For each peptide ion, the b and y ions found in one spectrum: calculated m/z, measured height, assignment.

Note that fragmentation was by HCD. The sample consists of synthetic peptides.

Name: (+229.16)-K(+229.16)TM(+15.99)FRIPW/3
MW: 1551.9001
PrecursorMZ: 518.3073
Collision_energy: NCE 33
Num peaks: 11
205.097 8 y1
294.218 18 b1^2
302.150 100 y2
344.742 9 b2^2
415.234 4 y3
418.259 15 b3^2
491.793 5 b4^2
569.844 8 b5^2
626.386 4 b6^2
718.404 6 y5
966.487 3 y7

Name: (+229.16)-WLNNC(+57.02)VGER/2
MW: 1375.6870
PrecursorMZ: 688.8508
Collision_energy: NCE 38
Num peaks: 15
175.119 100 y1
304.162 4 y2
361.183 16 y3
416.250 68 b1
460.251 14 y4
529.334 33 b2
620.282 9 y5
643.377 39 b3
734.325 16 y6
757.419 48 b4
848.368 28 y7
917.450 31 b5
961.452 51 y8
1016.518 7 b6
1073.540 7 b7

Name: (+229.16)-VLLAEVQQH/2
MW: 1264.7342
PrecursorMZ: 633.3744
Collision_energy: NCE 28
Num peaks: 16
156.077 100 y1
284.135 18 y2
329.239 14 b1
412.194 9 y3
442.323 14 b2
511.262 10 y4
555.407 22 b3
626.444 29 b4
640.305 3 y5
711.342 4 y6
755.486 89 b5
824.426 3 y7
854.555 59 b6
937.510 6 y8
982.613 59 b7
1110.672 49 b8